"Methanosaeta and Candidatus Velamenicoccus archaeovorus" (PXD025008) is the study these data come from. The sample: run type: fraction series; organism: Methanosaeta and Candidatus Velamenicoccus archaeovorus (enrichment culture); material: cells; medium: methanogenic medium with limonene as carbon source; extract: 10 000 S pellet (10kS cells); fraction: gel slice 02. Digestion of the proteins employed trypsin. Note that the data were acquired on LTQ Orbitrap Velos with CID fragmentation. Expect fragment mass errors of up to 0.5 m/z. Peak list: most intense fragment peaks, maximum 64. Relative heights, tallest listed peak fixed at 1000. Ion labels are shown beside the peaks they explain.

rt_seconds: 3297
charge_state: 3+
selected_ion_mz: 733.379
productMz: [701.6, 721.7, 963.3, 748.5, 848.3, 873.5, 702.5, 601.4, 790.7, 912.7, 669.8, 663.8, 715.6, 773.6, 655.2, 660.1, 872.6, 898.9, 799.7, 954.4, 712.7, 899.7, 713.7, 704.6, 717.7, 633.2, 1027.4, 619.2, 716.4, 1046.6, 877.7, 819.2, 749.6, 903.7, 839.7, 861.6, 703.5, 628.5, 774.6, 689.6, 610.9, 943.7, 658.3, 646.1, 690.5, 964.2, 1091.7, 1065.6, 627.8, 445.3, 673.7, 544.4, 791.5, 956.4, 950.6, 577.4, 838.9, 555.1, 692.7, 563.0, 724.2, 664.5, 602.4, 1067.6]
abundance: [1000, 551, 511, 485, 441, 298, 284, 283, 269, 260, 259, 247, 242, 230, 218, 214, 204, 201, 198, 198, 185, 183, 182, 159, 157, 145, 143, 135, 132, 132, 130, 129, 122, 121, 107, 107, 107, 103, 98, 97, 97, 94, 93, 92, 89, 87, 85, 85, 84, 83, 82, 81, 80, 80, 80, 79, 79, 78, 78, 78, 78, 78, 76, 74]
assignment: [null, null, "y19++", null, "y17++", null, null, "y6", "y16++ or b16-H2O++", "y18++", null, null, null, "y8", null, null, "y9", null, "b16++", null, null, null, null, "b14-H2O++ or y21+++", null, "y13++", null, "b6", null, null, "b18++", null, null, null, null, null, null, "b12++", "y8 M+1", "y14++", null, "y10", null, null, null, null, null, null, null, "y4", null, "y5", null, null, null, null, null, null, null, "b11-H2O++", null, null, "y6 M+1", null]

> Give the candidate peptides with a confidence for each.
SGETEDTTIAHIAVATGVGQIK - very strong

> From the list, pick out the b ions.
b6, b12, b16 and b18.

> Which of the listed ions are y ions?
y4, y5, y6, y8, y9, y10, y13, y14, y17, y18 and y19.

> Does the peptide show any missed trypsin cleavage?
Missed cleavages: none.

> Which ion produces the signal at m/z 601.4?
Assignment for m/z 601.4: y6, i.e. the last 6 residues (GVGQIK), charge 1+.